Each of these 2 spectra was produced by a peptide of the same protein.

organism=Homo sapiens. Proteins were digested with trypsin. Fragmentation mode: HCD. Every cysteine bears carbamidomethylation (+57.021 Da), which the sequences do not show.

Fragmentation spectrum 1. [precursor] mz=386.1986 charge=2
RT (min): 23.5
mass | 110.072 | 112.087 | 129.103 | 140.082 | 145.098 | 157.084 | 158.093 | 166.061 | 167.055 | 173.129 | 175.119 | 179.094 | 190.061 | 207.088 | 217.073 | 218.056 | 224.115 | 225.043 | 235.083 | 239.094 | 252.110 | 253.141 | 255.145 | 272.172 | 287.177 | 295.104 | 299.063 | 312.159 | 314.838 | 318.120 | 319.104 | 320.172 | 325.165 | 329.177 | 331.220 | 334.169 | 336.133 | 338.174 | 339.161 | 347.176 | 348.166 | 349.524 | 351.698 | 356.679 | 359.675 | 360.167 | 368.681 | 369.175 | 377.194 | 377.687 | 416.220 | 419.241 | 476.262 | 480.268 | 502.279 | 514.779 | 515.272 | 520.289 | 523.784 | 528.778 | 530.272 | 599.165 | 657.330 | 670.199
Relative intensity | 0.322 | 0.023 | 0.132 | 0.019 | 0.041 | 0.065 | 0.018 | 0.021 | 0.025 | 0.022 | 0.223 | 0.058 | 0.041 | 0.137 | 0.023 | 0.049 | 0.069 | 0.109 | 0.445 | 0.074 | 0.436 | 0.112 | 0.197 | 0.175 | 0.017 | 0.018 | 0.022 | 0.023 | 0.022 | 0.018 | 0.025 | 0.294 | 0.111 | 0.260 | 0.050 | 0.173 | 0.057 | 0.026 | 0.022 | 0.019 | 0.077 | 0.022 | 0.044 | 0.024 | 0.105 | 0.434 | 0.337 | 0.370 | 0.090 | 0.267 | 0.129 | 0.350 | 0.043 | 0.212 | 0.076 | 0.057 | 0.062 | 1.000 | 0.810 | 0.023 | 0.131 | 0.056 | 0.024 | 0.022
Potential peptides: {"NHTFPR": "98%"}
Peak labels: 110.072 imm. H | 112.087 imm. R-17 | 158.093 y1-17 | 175.119 y1 | 224.115 a2 | 235.083 b2-17 | 252.110 b2 | 255.145 y2-17 | 272.172 y2 | 320.172 y5-18(2+) | 325.165 a3 | 329.177 y5(2+) | 336.133 b3-17 | 377.194 prec-18(2+) | 377.687 prec-17(2+) | 419.241 y3 | 502.279 y4-18 | 520.289 y4

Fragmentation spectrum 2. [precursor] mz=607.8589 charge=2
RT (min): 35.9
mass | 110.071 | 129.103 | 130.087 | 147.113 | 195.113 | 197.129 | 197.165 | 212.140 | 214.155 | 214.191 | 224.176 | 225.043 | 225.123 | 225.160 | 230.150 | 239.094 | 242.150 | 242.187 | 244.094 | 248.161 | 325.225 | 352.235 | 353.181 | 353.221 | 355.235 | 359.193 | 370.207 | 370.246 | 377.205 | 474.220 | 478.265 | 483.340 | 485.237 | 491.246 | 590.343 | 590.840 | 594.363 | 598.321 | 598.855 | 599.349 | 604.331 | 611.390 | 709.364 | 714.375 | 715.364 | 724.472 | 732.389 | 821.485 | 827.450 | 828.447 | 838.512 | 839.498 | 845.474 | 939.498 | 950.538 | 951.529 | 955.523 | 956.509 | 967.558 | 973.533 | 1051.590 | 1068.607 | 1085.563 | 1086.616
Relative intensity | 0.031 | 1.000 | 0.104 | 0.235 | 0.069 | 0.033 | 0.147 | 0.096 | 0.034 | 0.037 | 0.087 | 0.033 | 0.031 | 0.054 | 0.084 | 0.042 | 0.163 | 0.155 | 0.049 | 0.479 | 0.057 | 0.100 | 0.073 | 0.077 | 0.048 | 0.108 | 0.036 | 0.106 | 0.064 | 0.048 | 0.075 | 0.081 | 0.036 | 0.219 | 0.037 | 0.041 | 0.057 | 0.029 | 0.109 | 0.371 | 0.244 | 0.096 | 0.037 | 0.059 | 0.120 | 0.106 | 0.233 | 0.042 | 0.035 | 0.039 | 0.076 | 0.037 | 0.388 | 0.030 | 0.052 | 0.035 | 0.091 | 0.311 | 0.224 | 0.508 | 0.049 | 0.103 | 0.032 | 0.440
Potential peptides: {"KLQLQLNETK": "99%"}
Peak labels: 129.103 y1-18 | 130.087 y1-17 | 147.113 y1 | 214.155 int LQ-28 | 214.191 a2 | 224.176 b2-18 | 225.160 b2-17 | 230.150 y2-18 | 242.150 int LQ | 242.187 b2 | 244.094 int NE | 248.161 y2 | 352.235 b3-18 | 353.221 b3-17 | 355.235 int LQL | 359.193 y3-18 | 370.207 int QLQ | 370.246 b3 | 377.205 y3 | 474.220 y4-17 | 478.265 y8-18(2+) | 485.237 int QLNE | 491.246 y4 | 594.363 b5-17 | 598.855 prec-18(2+) | 599.349 prec-17(2+) | 604.331 y5 | 611.390 b5 | 714.375 y6-18 | 715.364 y6-17 | 724.472 b6 | 732.389 y6 | 821.485 b7-17 | 828.447 y7-17 | 838.512 b7 | 845.474 y7 | 950.538 b8-17 | 955.523 y8-18 | 956.509 y8-17 | 967.558 b8 | 973.533 y8 | 1068.607 b9 | 1086.616 y9

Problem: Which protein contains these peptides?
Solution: Inactive phospholipase D5 (PLD5, Q8N7P1).

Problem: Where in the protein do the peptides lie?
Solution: KLQLQLNETK (296-305), NHTFPR (431-436).

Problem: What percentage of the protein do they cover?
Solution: 16 of 536 amino acid residues (3%).